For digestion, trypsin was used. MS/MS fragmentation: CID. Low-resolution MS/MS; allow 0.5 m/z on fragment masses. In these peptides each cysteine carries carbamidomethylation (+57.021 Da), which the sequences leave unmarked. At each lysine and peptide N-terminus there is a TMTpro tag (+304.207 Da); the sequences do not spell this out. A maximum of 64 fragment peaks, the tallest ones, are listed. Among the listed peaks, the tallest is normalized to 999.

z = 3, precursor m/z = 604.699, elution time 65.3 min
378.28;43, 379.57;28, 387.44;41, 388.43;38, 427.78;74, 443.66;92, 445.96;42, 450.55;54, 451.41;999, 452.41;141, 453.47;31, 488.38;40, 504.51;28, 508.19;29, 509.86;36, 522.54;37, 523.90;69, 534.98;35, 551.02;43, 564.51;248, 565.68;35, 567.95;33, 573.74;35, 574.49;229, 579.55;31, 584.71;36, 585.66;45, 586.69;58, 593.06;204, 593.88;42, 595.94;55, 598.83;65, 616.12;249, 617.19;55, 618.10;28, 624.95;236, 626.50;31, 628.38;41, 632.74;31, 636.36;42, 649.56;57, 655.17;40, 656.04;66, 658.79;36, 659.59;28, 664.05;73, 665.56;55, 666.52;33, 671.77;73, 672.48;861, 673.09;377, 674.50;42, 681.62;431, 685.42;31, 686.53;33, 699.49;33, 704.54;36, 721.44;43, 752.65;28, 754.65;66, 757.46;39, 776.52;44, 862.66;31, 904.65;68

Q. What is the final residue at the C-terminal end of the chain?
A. Lysine (K)

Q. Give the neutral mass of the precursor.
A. 1811.075 Da, from (m/z − 1.00728) × 3.

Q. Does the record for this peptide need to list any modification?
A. No reportable modification.

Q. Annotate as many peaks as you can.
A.
451.41: y1
564.51: y2
665.56: y3
704.54: b4
904.65: b6
574.49: b8++
624.95: b9++
681.62: b10++
686.53: b4-H2O
616.12: b9-H2O++
672.48: b10-H2O++
452.41: y1 iso1
565.68: y2 iso1

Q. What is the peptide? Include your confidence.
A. AQLSSLNETIK
P(correct): 99%

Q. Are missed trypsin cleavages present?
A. There are none.